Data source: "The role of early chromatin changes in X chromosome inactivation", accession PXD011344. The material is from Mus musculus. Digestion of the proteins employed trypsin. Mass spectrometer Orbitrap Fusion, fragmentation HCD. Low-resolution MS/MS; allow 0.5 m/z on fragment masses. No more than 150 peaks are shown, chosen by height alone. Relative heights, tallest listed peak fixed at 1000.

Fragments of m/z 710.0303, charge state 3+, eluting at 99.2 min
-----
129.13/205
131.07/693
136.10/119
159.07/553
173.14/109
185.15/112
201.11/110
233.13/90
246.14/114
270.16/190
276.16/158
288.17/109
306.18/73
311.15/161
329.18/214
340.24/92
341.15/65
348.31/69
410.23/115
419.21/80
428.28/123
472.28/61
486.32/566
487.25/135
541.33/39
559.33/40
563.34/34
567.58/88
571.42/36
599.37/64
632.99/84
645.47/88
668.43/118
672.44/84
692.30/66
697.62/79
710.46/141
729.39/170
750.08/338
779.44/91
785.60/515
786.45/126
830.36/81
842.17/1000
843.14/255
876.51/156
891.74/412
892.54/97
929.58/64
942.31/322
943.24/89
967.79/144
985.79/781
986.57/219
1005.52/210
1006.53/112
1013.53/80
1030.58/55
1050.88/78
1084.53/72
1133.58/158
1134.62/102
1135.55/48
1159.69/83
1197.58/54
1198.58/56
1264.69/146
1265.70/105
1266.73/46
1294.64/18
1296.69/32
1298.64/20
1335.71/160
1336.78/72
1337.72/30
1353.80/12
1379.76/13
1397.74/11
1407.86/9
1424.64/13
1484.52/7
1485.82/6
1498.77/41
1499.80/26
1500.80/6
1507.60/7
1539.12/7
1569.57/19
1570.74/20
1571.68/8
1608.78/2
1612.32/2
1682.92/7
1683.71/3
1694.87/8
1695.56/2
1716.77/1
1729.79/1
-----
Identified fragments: y1-18 at 129.13; a2 at 131.07; Imm-Y at 136.10; b3 at 246.14; y2 at 276.16; b4-18 at 329.18; b5-18 at 428.28; y4 at 486.32; y4 13C at 487.25; b6-18 at 541.33; b6 at 559.33; y9^2+ at 567.58; y10^2+ at 632.99; y11^2+ at 668.43; y5 at 672.44; y6 at 729.39; y12^2+ at 750.08; y13^2+ at 785.60; y14^2+ at 842.17; y7 at 876.51; y15^2+ at 891.74; y16^2+ at 942.31; y17^2+ at 985.79; y8 at 1005.52; y8 13C at 1006.53; y9 at 1133.58; y9 13C at 1134.62; y10 at 1264.69; y10 13C at 1265.70; y11 at 1335.71; y11 13C at 1336.78; y12 at 1498.77; y12 13C at 1499.80; y14 at 1682.92
Proposed peptides:
  SASTVIAYAMKEFGWPLEK (prob. 99%)
Theoretical neutral mass: 2127.0711 Da; Intensity explained: 63%; Organism: Mus musculus; Residues the ladder does not order: S1-A2, P16-L17, E18-K19